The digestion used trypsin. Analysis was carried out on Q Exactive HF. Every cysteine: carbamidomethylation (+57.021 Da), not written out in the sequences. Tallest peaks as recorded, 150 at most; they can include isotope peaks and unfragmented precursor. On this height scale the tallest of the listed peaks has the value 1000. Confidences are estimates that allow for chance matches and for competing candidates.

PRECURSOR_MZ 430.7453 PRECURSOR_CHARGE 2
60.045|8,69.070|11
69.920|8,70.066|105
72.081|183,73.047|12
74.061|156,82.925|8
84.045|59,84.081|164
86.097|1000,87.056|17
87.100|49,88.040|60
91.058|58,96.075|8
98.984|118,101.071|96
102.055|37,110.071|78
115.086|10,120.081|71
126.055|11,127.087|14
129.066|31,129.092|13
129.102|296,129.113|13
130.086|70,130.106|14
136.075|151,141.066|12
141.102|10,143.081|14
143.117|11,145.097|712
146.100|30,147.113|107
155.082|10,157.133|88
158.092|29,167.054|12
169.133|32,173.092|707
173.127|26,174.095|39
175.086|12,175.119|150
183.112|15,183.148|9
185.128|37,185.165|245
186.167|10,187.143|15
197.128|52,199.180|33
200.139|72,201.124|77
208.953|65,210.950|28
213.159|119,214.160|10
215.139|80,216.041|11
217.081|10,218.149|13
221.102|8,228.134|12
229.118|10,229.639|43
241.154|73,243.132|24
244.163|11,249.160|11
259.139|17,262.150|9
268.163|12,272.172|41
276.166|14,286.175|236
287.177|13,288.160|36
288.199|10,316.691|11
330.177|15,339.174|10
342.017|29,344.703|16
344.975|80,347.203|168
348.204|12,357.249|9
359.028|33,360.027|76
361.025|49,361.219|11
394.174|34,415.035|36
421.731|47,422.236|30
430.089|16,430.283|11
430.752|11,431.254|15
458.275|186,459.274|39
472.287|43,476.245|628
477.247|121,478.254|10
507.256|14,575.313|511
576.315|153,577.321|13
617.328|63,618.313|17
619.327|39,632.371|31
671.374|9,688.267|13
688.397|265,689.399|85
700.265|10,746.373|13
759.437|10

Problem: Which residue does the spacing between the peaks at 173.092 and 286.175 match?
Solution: Gap 113.083: leucine or isoleucine (L/I), residue mass 113.084.

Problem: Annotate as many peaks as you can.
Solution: 72.081: Imm-V, 74.061: a1, 84.045: Imm-E-H2O, 86.097: Imm-L/I, 87.100: Imm-L/I 13C, 102.055: Imm-E, 129.113: Imm-R, 145.097: a2, 146.100: a2 13C, 155.082: b2-H2O, 157.133: internal AL-CO, 158.092: y1-NH3, 173.092: b2, 174.095: b2 13C, 175.119: y1, 185.128: internal AL, 185.165: internal LV-CO, 186.167: internal LV-CO 13C, 201.124: internal VE-CO, 213.159: internal LV, 229.118: internal VE, 259.139: y2-NH3, 268.163: b3-H2O, 276.166: y2, 286.175: b3, 287.177: b3 13C, 288.160: y5++, 330.177: y3-NH3, 344.703: y6++, 347.203: y3, 348.204: y3 13C, 476.245: y4, 477.247: y4 13C, 478.254: y4 13C2, 575.313: y5, 576.315: y5 13C, 577.321: y5 13C2, 671.374: y6-NH3, 688.397: y6, 689.399: y6 13C, 759.437: y7

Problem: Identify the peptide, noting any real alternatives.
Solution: TALVEATR 99%

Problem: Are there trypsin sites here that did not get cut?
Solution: No site was missed.

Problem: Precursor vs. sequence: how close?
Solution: The computed m/z is 430.7454; the error is therefore -0.3 ppm.

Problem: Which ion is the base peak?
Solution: At m/z 86.097: Imm-L/I, corresponding to the immonium ion of leucine or isoleucine.